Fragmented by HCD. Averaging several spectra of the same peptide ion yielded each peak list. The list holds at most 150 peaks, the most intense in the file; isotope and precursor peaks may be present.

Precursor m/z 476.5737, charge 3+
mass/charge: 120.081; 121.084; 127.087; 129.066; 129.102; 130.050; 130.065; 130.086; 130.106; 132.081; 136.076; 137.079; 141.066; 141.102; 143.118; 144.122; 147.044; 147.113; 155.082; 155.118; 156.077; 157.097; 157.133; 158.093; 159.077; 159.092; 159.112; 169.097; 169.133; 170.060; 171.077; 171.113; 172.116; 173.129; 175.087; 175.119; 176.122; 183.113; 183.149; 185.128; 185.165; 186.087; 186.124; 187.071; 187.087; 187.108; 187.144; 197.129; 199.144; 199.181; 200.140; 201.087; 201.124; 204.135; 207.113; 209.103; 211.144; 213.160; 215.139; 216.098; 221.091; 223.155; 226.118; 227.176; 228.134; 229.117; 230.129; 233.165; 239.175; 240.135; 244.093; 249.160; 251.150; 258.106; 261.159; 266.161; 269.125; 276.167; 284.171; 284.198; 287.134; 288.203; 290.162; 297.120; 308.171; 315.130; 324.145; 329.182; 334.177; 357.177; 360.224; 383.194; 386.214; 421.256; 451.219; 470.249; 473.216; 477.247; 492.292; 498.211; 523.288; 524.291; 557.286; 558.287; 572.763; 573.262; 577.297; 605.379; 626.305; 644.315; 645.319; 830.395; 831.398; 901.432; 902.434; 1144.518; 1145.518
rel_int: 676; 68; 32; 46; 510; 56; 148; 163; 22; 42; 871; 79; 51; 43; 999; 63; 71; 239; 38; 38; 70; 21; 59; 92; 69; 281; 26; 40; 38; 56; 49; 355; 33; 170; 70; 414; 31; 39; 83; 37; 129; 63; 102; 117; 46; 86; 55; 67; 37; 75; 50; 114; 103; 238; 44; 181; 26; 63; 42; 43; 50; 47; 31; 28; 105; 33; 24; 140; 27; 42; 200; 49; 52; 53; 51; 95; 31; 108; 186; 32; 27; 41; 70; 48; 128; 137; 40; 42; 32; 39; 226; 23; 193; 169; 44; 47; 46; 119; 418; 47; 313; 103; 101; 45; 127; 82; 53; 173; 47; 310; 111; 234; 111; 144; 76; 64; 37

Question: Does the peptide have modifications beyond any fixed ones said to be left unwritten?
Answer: None.

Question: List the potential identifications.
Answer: GLLGGEAWSSWHK (99%)

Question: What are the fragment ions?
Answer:
ion	m/z
y1-H2O	129.10
y1-NH3	130.09
a2	143.12
a2 iso1	144.12
y1	147.11
imm W	159.09
b2	171.11
b2 iso1	172.12
internal LGG	228.13
internal GGE	244.09
internal GEA	258.11
y2-H2O	266.16
y2	284.17
b3	284.20
internal GGEA	315.13
internal LGGE	357.18
y7++	451.22
y3	470.25
internal SSWH	498.21
y4	557.29
y4 iso1	558.29
y10++	572.76
y10++ iso1	573.26
y5-H2O	626.31
y5	644.32
y5 iso1	645.32
y6	830.40
y6 iso1	831.40
y7	901.43
y7 iso1	902.43

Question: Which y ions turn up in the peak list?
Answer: y1, y2, y3, y4, y5, y6, y7 and y10.